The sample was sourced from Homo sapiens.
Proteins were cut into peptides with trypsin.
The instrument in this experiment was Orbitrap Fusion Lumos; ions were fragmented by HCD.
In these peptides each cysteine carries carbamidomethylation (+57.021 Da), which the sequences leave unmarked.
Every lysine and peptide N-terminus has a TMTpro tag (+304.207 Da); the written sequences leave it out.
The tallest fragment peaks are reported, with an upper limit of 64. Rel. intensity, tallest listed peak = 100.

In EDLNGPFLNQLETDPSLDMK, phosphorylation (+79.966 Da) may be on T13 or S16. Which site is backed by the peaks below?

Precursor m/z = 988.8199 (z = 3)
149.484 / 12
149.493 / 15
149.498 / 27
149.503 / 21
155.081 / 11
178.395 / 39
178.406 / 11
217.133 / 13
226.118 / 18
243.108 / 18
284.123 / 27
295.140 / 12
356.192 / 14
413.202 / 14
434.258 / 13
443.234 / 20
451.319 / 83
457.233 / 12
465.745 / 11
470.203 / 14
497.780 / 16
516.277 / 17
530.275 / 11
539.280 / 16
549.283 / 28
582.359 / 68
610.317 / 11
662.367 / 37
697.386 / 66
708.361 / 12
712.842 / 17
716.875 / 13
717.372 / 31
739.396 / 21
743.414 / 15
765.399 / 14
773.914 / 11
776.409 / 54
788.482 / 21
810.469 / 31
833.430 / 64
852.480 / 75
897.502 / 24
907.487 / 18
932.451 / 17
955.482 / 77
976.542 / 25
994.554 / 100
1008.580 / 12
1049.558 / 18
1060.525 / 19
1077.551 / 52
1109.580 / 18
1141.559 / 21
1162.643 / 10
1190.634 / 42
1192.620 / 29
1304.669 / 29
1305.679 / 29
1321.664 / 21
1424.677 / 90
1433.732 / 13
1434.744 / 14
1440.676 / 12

Localization to T13 is in line with y5 at 897.502, y6 at 994.554 and y7 at 1109.580; localization to S16 is not. The answer is T13, corresponding to EDLNGPFLNQLET(ph)DPSLDMK.

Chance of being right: 0.99
What each peak is:
451.32,y1
582.36,y2
697.39,y3
810.47,y4
897.50,y5
994.55,y6
497.78,y6 2+
1109.58,y7
434.26,b1
549.28,b2
662.37,b3
776.41,b4
833.43,b5
1077.55,b7
1190.63,b8
1304.67,b9
976.54,y6-H2O
1192.62,y8-H3PO4
1321.66,y9-H3PO4
1434.74,y10-H3PO4
1060.53,b7-NH3
1049.56,a7
1162.64,a8
155.08,int. GP
243.11,int. NQ
356.19,int. LNQ
413.20,int. DPSL
1305.68,b9 isotope